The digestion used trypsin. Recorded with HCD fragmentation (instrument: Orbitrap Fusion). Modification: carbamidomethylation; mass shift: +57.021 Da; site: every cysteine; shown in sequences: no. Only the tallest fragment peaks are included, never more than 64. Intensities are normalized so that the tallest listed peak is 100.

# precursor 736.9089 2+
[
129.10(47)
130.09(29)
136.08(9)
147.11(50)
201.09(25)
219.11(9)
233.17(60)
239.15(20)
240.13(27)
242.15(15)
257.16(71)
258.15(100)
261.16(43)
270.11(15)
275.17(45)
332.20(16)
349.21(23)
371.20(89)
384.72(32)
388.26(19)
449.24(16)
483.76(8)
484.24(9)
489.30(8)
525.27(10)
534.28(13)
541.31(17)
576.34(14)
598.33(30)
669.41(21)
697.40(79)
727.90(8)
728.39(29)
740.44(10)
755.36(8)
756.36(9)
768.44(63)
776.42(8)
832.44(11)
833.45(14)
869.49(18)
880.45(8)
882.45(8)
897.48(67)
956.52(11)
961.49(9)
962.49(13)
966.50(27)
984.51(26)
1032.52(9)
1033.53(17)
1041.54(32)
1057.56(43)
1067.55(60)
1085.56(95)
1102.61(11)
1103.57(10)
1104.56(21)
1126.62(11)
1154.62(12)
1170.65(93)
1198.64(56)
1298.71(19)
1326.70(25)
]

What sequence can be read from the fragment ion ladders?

The neutral mass is 1471.803 Da for the 2+ precursor at m/z 736.9089.

y ladder, read from the C-terminal end, beginning with water plus a proton (19.018):
y1 147.11: +128.09 = K
y2 275.17: +128.06 = Q
y3 388.26: +113.09 = L/I
y4 489.30: +101.04 = T
y5 576.34: +87.04 = S
y7 776.42: +200.08 = possibly A + E (order not shown)
y? 1102.61: +326.19 = residues left unassigned
Last y ion to MH+: 370.20 = residues left unassigned

Reading from the N-terminal end, the b series starts at a proton (1.007):
b? 371.20: +370.19 = residues left unassigned
b? 541.31: +170.11 = possibly A + V, or G + L/I (order not shown)
b? 598.33: +57.02 = G
b? 697.40: +99.07 = V
b? 768.44: +71.04 = A
b? 897.48: +129.04 = E
b? 984.51: +87.03 = S
b? 1085.56: +101.05 = T
b? 1198.64: +113.08 = L/I
b? 1326.70: +128.06 = Q
What is left from the last b ion to MH+ less water: 128.10 = K

Result: <370.19><170.11>GVAESTLQK, incomplete where a mass is shown. I and L are not distinguished.

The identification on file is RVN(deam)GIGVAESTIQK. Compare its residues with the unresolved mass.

370.19: RVN(deam), 370.196 by calculation
170.11: GI, 170.106 by calculation
Calculated mass 1471.799 Da; observed 1471.803 Da.

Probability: 0.99
Annotation: 129.10 is y1-H2O, 130.09 is y1-NH3, 147.11 is y1, 201.09 is internal AE, 239.15 is b2-NH3, 242.15 is internal IQ, 257.16 is y2-H2O, 258.15 is y2-NH3, 275.17 is y2, 349.21 is b7^2, 371.20 is b3, 384.72 is b8^2, 388.26 is y3, 449.24 is b9^2, 483.76 is b10-H2O^2, 484.24 is b10-NH3^2, 489.30 is y4, 534.28 is b11-H2O^2, 541.31 is b5, 576.34 is y5, 598.33 is b6, 669.41 is a7, 697.40 is b7, 727.90 is p-H2O^2, 728.39 is p-NH3^2, 740.44 is a8, 768.44 is b8, 776.42 is y7, 869.49 is a9, 880.45 is b9-NH3, 897.48 is b9, 956.52 is a10, 966.50 is b10-H2O, 984.51 is b10, 1057.56 is a11, 1067.55 is b11-H2O, 1085.56 is b11, 1102.61 is y11, 1170.65 is a12, 1198.64 is b12, 1298.71 is y13-H2O, 1326.70 is b13